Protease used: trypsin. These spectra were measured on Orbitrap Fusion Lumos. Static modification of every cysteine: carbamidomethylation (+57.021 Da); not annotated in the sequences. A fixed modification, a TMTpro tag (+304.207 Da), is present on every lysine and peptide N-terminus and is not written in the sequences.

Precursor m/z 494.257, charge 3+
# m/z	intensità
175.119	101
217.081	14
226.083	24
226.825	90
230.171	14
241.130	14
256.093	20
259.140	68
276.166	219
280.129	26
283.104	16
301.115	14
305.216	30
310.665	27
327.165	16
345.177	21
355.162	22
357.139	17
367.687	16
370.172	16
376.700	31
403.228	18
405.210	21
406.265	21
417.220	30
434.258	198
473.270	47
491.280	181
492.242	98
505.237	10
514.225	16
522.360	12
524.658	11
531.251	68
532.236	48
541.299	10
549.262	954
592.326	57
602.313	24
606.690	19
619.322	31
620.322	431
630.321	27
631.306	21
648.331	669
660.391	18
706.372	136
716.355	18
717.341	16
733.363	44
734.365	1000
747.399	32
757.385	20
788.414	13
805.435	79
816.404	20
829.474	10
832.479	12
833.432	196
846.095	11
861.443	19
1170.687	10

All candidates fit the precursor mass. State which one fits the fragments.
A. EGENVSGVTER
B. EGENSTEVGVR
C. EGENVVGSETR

C, EGENVVGSETR. Count the b and y ions that match: 10 for A, 7 for B and 13 for C.

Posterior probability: 0.99
Matched peaks:
175.119 y1+
217.081 internal-SE
259.140 y2-NH3+
276.166 y2+
283.104 internal-GEN-H2O
301.115 internal-GEN
305.216 whole tag
405.210 y3+
406.265 a1+
434.258 b1+
473.270 b2-H2O+
491.280 b2+
492.242 y4+
531.251 y5-H2O+
532.236 y5-NH3+
549.262 y5+
592.326 a3+
602.313 b3-H2O+
620.322 b3+
630.321 y6-H2O+
631.306 y6-NH3+
648.331 y6+
706.372 a4+
716.355 b4-H2O+
717.341 b4-NH3+
734.365 b4+
747.399 y7+
805.435 a5+
816.404 b5-NH3+
833.432 b5+
861.443 y8+